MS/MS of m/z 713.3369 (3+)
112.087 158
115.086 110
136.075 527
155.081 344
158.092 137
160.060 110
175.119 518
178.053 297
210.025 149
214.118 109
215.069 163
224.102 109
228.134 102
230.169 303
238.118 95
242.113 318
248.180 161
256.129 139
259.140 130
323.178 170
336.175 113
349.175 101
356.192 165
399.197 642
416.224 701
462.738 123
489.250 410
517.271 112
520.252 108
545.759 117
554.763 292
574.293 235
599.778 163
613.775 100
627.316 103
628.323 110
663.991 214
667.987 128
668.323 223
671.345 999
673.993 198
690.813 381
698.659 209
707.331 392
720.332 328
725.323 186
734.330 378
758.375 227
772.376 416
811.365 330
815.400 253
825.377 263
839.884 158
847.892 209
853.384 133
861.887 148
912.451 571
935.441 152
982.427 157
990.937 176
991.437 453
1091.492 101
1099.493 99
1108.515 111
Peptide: [TMT6plex]-EVSANTEDSSMSGYLYR (confidence 60%); else something else (confidence 40%)
Measured neutral mass: 2136.989 Da
Fragment ions: 112.09 [imm. R-17], 136.08 [imm. Y], 158.09 [y1-17], 175.12 [y1], 230.17 [intact tag], 336.18 [y5^2], 671.35 [y5], 707.33 [precursor-18^3], 758.38 [y6]

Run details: Digestion was done with trypsin.